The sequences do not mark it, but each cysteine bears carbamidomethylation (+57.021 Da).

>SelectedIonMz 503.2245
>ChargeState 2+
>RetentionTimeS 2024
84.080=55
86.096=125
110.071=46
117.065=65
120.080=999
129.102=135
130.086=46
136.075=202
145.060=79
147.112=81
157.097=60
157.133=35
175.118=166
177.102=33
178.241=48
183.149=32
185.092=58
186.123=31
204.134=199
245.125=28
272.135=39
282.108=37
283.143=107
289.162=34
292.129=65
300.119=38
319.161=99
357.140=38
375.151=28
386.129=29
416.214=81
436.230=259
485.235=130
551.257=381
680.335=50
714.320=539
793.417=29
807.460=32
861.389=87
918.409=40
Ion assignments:
175.118  y1 +R
289.162  y2 +N
436.230  y3 +F
551.257  y4 +D
714.320  y5 +Y
861.389  y6 +F
918.409  y7 +G
145.060  b2 +SG
292.129  b3 +F
272.135  y2-NH3
117.065  a2
120.080  imm. F
136.075  imm. Y
Matches: {"SGFYDFNR": 0.99}
Molecular formula: C46H60N12O14
Theoretical neutral mass: 1004.4352 Da
Error: -0.7 ppm
Explained intensity: 63%
Backbone bonds with an ion: 7 of 7
Neutral mass: 1004.434 Da
Residues the ladder does not order: none

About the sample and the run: Taxon: Prevotella intermedia ATCC 25611 = DSM 20706. Peptides were produced with trypsin as the protease. Spectra from Orbitrap Fusion Lumos.